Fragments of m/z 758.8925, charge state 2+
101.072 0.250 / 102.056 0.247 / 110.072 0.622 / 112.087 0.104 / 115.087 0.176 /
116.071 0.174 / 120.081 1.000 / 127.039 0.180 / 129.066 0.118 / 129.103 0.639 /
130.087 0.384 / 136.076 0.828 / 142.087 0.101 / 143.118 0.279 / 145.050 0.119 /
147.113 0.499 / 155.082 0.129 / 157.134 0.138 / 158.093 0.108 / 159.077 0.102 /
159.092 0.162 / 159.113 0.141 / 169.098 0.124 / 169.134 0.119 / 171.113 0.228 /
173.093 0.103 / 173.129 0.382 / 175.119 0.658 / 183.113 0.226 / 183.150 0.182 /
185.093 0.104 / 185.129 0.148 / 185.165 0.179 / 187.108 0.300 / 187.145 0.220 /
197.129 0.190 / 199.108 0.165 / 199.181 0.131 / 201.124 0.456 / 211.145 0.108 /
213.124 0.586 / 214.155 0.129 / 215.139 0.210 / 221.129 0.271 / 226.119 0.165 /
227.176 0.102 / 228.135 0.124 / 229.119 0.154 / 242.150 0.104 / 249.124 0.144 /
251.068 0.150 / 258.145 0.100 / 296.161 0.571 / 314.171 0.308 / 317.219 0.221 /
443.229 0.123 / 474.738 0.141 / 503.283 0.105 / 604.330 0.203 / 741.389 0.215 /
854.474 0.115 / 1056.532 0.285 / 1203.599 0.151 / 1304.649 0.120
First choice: (+42.01)-AVTFSDLHTADGLK (0.99)
Modified residues: acetylation on the N-terminus
Calculated mass: 1515.7569 Da
Precursor mass error: +8.9 ppm
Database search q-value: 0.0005
Peak annotations:
m/z 110.072: imm H
m/z 120.081: imm F
m/z 129.103: y1-H2O
m/z 130.087: y1-NH3
m/z 147.113: y1
m/z 185.129: a2
m/z 213.124: b2
m/z 296.161: b3-H2O
m/z 314.171: b3
m/z 317.219: y3
m/z 443.229: b4-H2O
m/z 503.283: y5
m/z 604.330: y6
m/z 741.389: y7
m/z 854.474: y8
m/z 1056.532: y10
m/z 1203.599: y11
m/z 1304.649: y12

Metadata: Sample conditions: material: painting ground layer (canvas). The sample was digested using trypsin. Spectra were acquired by HCD fragmentation; the instrument was Q Exactive HF.